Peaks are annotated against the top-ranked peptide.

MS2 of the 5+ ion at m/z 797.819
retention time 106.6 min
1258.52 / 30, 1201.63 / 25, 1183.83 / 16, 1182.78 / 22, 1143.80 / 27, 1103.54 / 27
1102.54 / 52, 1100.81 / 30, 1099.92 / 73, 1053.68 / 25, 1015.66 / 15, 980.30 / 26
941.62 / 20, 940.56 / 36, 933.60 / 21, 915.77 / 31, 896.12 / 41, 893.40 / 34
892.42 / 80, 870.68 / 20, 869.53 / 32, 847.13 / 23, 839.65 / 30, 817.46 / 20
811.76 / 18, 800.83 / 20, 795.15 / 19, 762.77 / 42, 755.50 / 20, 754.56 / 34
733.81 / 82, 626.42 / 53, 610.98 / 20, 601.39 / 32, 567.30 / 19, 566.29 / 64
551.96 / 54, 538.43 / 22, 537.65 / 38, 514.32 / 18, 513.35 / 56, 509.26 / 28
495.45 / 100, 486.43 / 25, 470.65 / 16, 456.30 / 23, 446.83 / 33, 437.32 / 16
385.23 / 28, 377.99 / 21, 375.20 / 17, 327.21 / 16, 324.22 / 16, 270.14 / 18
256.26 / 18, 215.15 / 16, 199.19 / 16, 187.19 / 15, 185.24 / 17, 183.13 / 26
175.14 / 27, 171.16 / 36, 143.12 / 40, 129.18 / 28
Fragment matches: 175.14 is y1, 187.19 is b2, 270.14 is y2-H2O, 324.22 is b3, 377.99 is y7++, 385.23 is y3, 437.32 is b4, 446.83 is b9++, 456.30 is y4, 495.45 is b10++, 513.35 is y5, 514.32 is y5 isotope, 551.96 is b11++, 566.29 is b5, 567.30 is b5 isotope, 601.39 is b12++, 626.42 is y6, 733.81 is y22+++, 754.56 is y7, 755.50 is y7 isotope, 762.77 is y23+++, 800.83 is y24+++, 811.76 is y16++, 817.46 is b8-H2O, 847.13 is y17++, 869.53 is y8, 870.68 is y8 isotope, 892.42 is b9, 893.40 is b9 isotope, 896.12 is y27+++, 915.77 is y18++, 940.56 is y9, 941.62 is y9 isotope, 980.30 is y19++, 1015.66 is y20++, 1053.68 is y10, 1099.92 is y22++, 1102.54 is b11, 1103.54 is b11 isotope, 1182.78 is y11 or b24++, 1201.63 is b12, 1258.52 is y25++
Suggested sequence: GEHLEPGDGPIVVGIDDSPAAEHALAAALELADKLGAPLR
Reliability: 99%
Modifications: none; Molecular formula: C175H282N48O58; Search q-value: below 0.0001; Precursor neutral mass: 3984.059 Da; Residues the ladder does not order: G1-E2, P6-G9, G14-I15, P19-A20, L25-E30, P38-L39

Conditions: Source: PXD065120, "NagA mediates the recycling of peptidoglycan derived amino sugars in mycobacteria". Sample source (organism): Mycolicibacterium smegmatis. Sample details: material: whole cells; medium: Middlebrook 7H9; time: mid-exponential phase (OD600 0.8); genotype: wild type. Peptides were generated by digestion with trypsin. Note that the instrument was Orbitrap Fusion. Fragment m/z values are accurate only to about 0.5.